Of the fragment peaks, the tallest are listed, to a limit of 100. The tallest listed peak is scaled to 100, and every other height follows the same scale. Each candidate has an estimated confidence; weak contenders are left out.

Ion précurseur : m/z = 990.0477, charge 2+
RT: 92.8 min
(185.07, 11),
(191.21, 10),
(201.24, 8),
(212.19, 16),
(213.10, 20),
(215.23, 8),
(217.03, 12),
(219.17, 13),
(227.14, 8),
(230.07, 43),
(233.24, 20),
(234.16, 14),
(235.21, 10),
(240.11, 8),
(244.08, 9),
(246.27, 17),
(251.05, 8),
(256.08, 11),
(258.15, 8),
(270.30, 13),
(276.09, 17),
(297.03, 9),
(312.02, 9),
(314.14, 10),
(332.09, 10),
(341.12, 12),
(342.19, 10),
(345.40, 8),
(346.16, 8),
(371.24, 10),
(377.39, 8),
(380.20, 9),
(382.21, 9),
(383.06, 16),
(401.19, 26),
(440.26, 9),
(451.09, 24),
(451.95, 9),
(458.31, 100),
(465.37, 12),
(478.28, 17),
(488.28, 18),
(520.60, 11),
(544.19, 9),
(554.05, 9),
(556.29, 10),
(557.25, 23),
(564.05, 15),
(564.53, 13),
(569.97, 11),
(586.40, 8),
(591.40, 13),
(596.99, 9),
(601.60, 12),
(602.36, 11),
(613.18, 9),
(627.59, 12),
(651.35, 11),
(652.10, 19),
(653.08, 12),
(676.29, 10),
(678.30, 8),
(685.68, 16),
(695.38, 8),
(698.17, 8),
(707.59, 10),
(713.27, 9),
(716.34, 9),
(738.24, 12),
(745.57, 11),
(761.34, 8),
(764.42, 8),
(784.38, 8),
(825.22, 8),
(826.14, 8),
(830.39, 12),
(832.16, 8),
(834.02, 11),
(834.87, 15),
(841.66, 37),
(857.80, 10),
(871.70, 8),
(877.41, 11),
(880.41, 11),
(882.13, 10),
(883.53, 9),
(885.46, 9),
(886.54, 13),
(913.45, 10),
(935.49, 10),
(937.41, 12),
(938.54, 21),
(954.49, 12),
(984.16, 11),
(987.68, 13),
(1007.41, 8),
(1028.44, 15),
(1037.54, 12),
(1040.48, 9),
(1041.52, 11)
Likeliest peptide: AFYSIVGLSSLGVQVPDVK - 99%
PTMs: none
Precursor mass error: +1.7 ppm
Explained intensity: 21%
Bonds covered: 8 of 18
Source protein: Dolichyl-diphosphooligosaccharide--protein glycosyltransferase subunit 2 (Rpn2, Q9DBG6)
Taxon: Mus musculus
Neutral mass: 1978.081 Da
Cleavage: one end was not made by the enzyme
Stretches of unproven order: A1-F2, S4-S9, S10-L11, V13-Q14, P16-D17, V18-K19
Fragment annotation: 191.21 [a2], 201.24 [b2-H2O], 219.17 [b2], 246.27 [y2], 382.21 [b3], 458.31 [y4], 557.25 [y5], 784.38 [y7], 841.66 [y8], 938.54 [b9], 954.49 [y9 or y18++], 1041.52 [y10]

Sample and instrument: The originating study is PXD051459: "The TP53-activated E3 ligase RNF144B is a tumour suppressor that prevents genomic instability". The sample derives from Mus musculus. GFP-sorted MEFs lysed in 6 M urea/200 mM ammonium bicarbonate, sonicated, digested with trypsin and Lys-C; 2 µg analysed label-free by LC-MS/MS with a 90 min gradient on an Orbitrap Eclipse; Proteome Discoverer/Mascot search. The sample: material: oncogene-expressing (E1A, HRas G12V) mouse embryonic fibroblasts; genotype: control shRNA (Renilla); medium: DMEM with 10% FBS. The digesting enzyme was trypsin. Run on Orbitrap Eclipse, fragmented with HCD. Fragment m/z values are accurate only to about 0.5.